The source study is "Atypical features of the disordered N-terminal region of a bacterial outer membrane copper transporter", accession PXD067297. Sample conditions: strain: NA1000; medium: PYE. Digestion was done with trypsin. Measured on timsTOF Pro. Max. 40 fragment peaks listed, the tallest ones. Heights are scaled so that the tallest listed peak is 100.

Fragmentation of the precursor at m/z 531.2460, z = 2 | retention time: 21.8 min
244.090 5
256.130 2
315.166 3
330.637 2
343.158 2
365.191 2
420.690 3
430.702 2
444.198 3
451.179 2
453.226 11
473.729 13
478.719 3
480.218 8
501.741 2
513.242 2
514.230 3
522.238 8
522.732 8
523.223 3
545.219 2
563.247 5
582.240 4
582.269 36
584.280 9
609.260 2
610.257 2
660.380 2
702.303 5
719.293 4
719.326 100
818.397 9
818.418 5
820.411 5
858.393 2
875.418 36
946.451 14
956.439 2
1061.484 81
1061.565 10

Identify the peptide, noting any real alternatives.
DAGVHEFMR
Reliability: secure, 99%
Also possible: -

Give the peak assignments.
[(244.090, "b3"), (315.166, "a4"), (343.158, "b4"), (365.191, "int. AGVH"), (453.226, "y3"), (473.729, "y8^2"), (480.218, "b5"), (513.242, "int. VHEF"), (522.238, "prec-H2O^2"), (522.732, "prec-NH3^2"), (545.219, "int. HEFM"), (582.269, "y4"), (609.260, "b6"), (702.303, "y5-NH3"), (719.326, "y5"), (818.397, "y6"), (858.393, "y7-NH3"), (875.418, "y7"), (946.451, "y8"), (1061.484, "prec")]

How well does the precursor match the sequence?
By calculation the m/z is 531.2453, which means an error of +1.3 ppm.

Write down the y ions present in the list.
y3, y4, y5, y6, y7 and y8.

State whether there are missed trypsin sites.
Count: 0.